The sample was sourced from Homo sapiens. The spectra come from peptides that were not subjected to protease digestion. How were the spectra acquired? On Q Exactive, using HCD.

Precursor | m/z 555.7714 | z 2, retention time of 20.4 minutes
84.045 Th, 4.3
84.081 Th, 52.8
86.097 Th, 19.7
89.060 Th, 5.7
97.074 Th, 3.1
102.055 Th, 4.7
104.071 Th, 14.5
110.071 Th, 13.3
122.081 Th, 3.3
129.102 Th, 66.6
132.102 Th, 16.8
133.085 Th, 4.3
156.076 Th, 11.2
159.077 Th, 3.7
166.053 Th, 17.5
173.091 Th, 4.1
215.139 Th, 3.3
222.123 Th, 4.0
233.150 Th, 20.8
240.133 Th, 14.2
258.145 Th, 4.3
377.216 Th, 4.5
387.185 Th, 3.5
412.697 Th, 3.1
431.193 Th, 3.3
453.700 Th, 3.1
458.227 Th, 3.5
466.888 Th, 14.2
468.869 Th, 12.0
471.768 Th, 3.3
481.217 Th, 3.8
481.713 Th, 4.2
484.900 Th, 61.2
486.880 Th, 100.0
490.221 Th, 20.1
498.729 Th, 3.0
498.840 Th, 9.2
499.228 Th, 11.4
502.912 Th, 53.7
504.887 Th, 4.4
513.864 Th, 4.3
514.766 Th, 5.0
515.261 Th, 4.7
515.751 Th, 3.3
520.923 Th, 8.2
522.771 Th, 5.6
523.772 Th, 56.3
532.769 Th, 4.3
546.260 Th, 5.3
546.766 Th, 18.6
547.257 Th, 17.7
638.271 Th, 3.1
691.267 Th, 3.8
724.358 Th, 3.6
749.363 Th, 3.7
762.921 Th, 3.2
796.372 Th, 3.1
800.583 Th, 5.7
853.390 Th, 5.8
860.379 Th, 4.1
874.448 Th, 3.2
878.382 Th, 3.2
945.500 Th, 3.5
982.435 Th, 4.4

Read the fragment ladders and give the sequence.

From precursor m/z 555.7714 and charge 2+, the neutral mass comes to 1109.528 Da.

y series (read from the C-terminus; start 19.018, water plus a proton):
y1 132.102: +113.084 = L/I
y2 233.150: +101.048 = T
y(n) 724.358: +491.208 = residues left unassigned
y(n) 853.390: +129.032 = E
y(n) 982.435: +129.045 = E
Last y ion to MH+: 128.10 = K

In the b series, reading runs from the N-terminus and begins at a proton (1.007):
b2 258.145: +257.138 = a gap that may be E + K, or R + T (this step gives no order)
b3 387.185: +129.040 = E
b(n) 749.363: +362.178 = residues left unassigned
From the final b ion to the whole peptide (MH+ minus water): 343.16 = residues left unassigned

Between the cleavages of b 749.363 and y 233.150, by the precursor mass: 129.03 = E

That gives KEE[362.178 Da]ETL; these steps do not settle the rest. L = Leu or Ile.

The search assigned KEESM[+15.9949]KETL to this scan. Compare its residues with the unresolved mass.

362.178 Da is SM[+15.9949]K, whose residues add up to 362.162.
Total: 1109.527 Da calculated, 1109.528 Da from the precursor.

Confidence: 0.99
Assigned peaks:
m/z 132.10: y1+ +L
m/z 233.15: y2+ +T
m/z 724.36: y6+
m/z 853.39: y7+ +E
m/z 982.44: y8+ +E
m/z 258.15: b2+ +KE
m/z 387.19: b3+ +E
m/z 749.36: b6+ +SM[+15.9949]K
m/z 878.38: b7+ +E
m/z 490.22: b8++ +T
m/z 215.14: y2-H2O+
m/z 240.13: b2-H2O+
m/z 860.38: b7-H2O+
m/z 431.19: b7-NH3++
m/z 481.22: b8-H2O++
m/z 481.71: b8-NH3++
m/z 523.77: precursor-CH4SO++
m/z 546.77: precursor-H2O++
m/z 547.26: precursor-NH3++
m/z 84.05: imm. E-H2O
m/z 84.08: imm. K-NH3
m/z 86.10: imm. L/I
m/z 102.06: imm. E